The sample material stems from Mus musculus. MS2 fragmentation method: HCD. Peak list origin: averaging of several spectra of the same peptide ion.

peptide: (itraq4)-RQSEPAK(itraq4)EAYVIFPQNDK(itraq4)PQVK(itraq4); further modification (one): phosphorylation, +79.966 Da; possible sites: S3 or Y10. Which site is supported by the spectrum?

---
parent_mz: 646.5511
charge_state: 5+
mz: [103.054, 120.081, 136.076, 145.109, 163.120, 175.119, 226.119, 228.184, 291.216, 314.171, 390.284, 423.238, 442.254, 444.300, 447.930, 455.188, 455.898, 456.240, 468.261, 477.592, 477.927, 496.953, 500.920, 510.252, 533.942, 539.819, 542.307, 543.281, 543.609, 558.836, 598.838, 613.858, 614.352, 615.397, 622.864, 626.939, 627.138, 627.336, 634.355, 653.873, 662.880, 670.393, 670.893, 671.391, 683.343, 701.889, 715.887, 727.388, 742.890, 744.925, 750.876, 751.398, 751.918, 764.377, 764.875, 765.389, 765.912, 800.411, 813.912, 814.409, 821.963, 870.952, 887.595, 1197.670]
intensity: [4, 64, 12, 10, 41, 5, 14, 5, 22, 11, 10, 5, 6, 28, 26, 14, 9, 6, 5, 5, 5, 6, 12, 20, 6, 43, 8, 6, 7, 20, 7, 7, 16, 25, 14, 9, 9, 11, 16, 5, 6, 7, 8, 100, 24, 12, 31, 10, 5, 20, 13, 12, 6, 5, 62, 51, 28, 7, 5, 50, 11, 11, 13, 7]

Ion evidence (b9+++ at 455.898 and b9++ at 683.343) fits S3, not Y10. Site assignment: S3 ((itraq4)-RQS(ph)EPAK(itraq4)EAYVIFPQNDK(itraq4)PQVK(itraq4)).

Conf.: 0.99
Assignments: 671.391: y9++ | 120.081: F immonium | 764.875: b10++ | 765.389: b10++ M+1 | 814.409: b11++ | 715.887: b10-H3PO4++ | 444.300: y5++ | 447.930: y9+++ | 615.397: y4+ | 683.343: b9++ | 291.216: y1+ | 744.925: y10++ | 558.836: y7++ | 510.252: b10+++ | 614.352: y8-NH3++ | 634.355: b9-H3PO4++ | 622.864: y8++ | 226.119: PQ internal | 455.188: PQND internal | 887.595: y5+ | 136.076: Y immonium | 821.963: b12-H3PO4++ | 870.952: b12++ | 314.171: b4-H3PO4++ | 627.336: b4-H3PO4+ | 727.388: PQNDK(itraq4) internal | 390.284: y2+ | 145.109: whole tag | 455.898: b9+++ | 613.858: y8-H2O++ | 598.838: b8-H3PO4++ | 496.953: y10+++ | 456.240: b9+++ M+1 | 662.880: y9-NH3++